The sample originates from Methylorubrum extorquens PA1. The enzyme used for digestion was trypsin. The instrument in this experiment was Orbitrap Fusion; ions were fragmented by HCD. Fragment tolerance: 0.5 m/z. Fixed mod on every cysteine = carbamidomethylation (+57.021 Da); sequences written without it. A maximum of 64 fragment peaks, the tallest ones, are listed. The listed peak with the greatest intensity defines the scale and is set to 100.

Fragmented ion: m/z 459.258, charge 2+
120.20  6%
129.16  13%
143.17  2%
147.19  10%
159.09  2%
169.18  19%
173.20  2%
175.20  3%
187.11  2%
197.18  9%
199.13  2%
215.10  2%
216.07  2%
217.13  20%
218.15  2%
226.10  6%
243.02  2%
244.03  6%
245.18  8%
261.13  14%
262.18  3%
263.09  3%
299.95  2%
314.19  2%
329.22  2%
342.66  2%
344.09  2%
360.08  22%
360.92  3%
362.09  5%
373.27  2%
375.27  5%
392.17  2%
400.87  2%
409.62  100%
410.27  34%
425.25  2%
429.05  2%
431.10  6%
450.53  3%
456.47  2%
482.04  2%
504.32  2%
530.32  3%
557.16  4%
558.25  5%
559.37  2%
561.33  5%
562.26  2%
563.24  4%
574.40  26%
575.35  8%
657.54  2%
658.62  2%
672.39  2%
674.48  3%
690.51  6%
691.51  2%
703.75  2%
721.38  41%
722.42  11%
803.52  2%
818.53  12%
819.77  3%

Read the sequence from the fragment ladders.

The precursor has m/z 459.258 and charge 2+, which gives a neutral mass of 916.501 Da.

y series, C-terminal end first, starting from the mass of water plus a proton (19.018):
y1 147.19: +128.17 = K/Q
y2 261.13: +113.94 = N
y3 360.08: +98.95 = V
y5 574.40: +214.32 = a gap that may be D + V, or L/I + T (this step gives no order)
y6 721.38: +146.98 = F
y7 818.53: +97.15 = P
Final y -> MH+: 98.98 = V

From a start of one proton (1.007), the b ions read from the N-terminal end:
b2 197.18: +196.17 = a gap that may be P + V (this step gives no order)
b? 558.25: +361.07 = a gap, not read here
From the end of the b ladder to the whole peptide (MH+, less water): 341.25 = a gap, not read here

What the steps support is VPF<gap 214.32>VN(K/Q); they leave the rest open.

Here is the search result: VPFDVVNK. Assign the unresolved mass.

Gap 214.32 -> DV (214.095)
Total: 916.502 Da calculated, 916.501 Da from the precursor.

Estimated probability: 99%
Peak identities:
  147.19 y1
  261.13 y2
  360.08 y3
  574.40 y5
  721.38 y6
  818.53 y7
  409.62 y7^2+
  197.18 b2
  558.25 b5
  129.16 y1-H2O
  169.18 a2
  530.32 a5
  120.20 imm(F)
  360.92 y3 isotope
  559.37 b5 isotope
  575.35 y5 isotope
  722.42 y6 isotope